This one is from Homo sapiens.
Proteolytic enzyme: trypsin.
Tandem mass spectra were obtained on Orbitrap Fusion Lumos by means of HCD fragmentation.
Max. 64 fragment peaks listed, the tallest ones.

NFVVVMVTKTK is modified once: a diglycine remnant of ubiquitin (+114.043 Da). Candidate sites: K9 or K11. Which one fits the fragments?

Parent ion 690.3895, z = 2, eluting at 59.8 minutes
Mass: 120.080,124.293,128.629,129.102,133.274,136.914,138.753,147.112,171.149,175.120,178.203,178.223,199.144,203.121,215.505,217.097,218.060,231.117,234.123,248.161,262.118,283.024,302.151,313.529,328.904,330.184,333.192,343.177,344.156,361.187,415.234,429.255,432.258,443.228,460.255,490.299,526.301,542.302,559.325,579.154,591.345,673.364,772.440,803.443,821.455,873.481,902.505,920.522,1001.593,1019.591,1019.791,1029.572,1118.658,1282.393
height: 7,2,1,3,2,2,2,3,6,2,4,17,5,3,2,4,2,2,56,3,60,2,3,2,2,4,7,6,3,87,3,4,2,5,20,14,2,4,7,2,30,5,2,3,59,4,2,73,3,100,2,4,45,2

The modification lies on K9, hence NFVVVMVTK[GG]TK. The ions y1 at 147.112 and y2 at 248.161 fit K9 and not K11.

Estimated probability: 0.99
Fragment annotation: 120.080 imm F | 129.102 y1-H2O | 147.112 y1 | 171.149 internal VV-CO | 199.144 internal VV | 203.121 internal VM-CO | 231.117 internal VM | 234.123 a2 | 248.161 y2 | 262.118 b2 | 330.184 internal VVM | 333.192 a3 | 343.177 b3-H2O | 344.156 b3-NH3 | 361.187 b3 | 429.255 internal VVVM | 432.258 a4 | 443.228 b4-NH3 | 460.255 b4 | 490.299 y3 | 542.302 b5-NH3 | 559.325 b5 | 591.345 y4 | 803.443 y6-H2O | 821.455 y6 | 902.505 y7-H2O | 920.522 y7 | 1019.591 y8 | 1118.658 y9